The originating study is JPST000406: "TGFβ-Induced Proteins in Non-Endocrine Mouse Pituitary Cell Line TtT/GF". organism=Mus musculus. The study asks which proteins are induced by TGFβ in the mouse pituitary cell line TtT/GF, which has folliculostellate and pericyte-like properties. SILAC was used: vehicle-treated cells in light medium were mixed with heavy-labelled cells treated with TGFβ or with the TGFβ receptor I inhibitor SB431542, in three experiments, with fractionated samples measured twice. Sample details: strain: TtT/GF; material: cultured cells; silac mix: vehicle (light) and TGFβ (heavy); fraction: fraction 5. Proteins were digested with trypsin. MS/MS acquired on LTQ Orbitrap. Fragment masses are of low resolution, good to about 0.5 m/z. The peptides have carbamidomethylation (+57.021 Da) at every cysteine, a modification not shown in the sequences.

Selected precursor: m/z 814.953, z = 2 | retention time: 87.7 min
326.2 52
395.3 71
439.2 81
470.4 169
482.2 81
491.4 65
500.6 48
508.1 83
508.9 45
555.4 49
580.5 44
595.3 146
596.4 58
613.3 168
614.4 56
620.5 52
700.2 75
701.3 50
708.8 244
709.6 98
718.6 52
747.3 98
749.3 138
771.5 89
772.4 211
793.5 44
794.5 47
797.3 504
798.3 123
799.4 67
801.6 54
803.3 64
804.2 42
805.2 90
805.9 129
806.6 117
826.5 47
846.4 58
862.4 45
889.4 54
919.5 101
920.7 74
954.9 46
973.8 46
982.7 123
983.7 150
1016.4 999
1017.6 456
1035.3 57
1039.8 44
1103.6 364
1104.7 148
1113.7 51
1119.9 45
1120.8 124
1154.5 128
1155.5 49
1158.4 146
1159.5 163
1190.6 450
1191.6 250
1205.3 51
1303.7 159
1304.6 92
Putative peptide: VLLLSSPGLEEFYR[Label:13C(6)]
Confidence: 0.99
Runners-up: none in contention
Modifications: a heavy SILAC label on R14
Monoisotopic mass: 1627.8917 Da
Explained intensity: 52%
Bond coverage: 10 of 13
Source protein: Cell cycle and apoptosis regulator protein 2 (Ccar2, Q8VDP4)
Location: 310-323
Taxon: Mus musculus
Stretches of unproven order: V1-L2, F12-R14
Peak labels:
mz,ion
439.2,b4
491.4,y3
595.3,b6-H2O
596.4,b6-H2O M+1
613.3,b6
614.4,b6 M+1
620.5,y4
708.8,y12++
749.3,y5
805.9,prec-H2O++
862.4,y6
919.5,y7
1016.4,y8
1017.6,y8 M+1
1103.6,y9
1104.7,y9 M+1
1190.6,y10
1191.6,y10 M+1
1303.7,y11
1304.6,y11 M+1